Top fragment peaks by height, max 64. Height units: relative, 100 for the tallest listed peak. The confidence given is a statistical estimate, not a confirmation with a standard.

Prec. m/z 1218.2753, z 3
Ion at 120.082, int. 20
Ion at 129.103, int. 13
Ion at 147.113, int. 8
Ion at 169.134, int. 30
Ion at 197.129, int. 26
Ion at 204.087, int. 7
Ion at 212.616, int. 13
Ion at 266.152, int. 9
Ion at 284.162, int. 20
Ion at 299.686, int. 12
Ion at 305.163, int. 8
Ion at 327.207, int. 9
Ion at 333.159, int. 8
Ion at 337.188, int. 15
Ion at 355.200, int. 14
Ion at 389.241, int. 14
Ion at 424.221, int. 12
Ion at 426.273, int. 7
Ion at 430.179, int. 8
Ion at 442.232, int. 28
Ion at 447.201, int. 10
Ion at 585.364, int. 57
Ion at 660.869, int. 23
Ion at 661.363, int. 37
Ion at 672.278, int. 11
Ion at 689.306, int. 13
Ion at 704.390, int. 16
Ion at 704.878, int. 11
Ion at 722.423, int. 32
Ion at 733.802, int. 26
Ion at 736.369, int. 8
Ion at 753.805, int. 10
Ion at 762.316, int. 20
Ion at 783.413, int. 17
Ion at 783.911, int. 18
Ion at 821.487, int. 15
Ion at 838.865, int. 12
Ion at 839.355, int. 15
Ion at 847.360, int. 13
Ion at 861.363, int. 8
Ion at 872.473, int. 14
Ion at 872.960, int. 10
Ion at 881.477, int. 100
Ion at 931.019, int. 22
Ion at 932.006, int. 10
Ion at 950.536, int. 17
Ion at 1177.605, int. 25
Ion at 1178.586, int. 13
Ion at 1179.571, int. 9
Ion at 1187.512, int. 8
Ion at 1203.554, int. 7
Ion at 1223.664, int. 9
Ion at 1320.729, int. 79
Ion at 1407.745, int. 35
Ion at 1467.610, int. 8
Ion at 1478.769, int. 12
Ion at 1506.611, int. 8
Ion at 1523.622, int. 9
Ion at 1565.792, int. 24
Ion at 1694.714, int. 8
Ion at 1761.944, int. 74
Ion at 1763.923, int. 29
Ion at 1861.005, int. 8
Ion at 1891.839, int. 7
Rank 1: GAGFNQNN[+0.9840]GAGSENFGLGVVPVSASPSSVEVHPVLEK
Match confidence: 90%
Mods: deamidation on N8; Calculated mass: 3651.7805 Da; Backbone bonds with an ion: 18 of 36; Species: Homo sapiens; Residues the ladder does not order: G1-F4, Q6-N7, N8-G9, A10-G16, L17-V19, P21-V22, S27-V29, P33-V34, L35-E36
Ion assignments: imm F = 120.082, y1-H2O = 129.103, y1 = 147.113, int(VP-CO) = 169.134, int(VP) = 197.129, int(PVS-H2O) = 266.152, int(PVS) = 284.162, a4 = 305.163, int(GLGV) = 327.207, b4 = 333.159, int(PVSA) = 355.200, y3 = 389.241, b5-NH3 = 430.179, int(PVSAS) = 442.232, b5 = 447.201, y5 = 585.364, y12++ = 660.869, b7-NH3 = 672.278, b7 = 689.306, y13++ = 704.390, y6 = 722.423, y15++ = 783.413, y15++ isotope = 783.911, y7 = 821.487, b9 = 861.363, y17-H2O++ = 872.473, y17-NH3++ = 872.960, y17++ = 881.477, y18++ = 931.019, y8 = 950.536, y11 = 1223.664, y12 = 1320.729, y13 = 1407.745, y14 = 1478.769, b16-NH3 = 1506.611, b16 = 1523.622, y15 = 1565.792, y17 = 1761.944, y18 = 1861.005, b20 = 1891.839

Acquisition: Species of origin: Homo sapiens. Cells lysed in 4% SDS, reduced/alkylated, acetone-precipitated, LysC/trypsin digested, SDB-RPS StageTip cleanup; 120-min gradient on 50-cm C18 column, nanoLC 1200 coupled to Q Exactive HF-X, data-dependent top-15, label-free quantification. The proteins underwent trypsin digestion. Fragmentation type: HCD.